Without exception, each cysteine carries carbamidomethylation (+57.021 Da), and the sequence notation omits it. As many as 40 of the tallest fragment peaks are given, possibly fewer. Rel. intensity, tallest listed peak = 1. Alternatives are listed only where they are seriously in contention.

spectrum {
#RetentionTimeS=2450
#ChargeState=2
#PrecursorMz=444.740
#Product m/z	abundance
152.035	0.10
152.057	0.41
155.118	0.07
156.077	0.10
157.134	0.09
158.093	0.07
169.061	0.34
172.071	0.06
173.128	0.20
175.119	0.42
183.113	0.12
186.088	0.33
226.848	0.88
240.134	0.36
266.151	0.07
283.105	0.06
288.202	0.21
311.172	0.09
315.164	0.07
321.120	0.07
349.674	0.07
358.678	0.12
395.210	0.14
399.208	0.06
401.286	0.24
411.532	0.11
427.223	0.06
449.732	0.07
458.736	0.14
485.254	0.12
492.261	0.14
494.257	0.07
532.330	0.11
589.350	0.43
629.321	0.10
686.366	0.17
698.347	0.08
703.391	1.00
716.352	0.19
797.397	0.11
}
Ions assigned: 175.119 = y1, 288.202 = y2, 401.286 = y3, 532.330 = y4, 589.350 = y5, 703.391 = y6, 186.088 = b2, 686.366 = y6-NH3, 169.061 = b2-NH3, 283.105 = b3-NH3, 158.093 = a2, 172.071 = NG internal
Assignment: GQNGMLLR
Confidence: secure
Modifications: none
Calculated monoisotopic mass: 887.4647 Da
Organism: Escherichia coli
Order taken from the database: G1-Q2

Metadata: organism=Escherichia coli. Recorded for this sample: material: cells. Proteins were subjected to digestion with trypsin. Fragmentation type: HCD.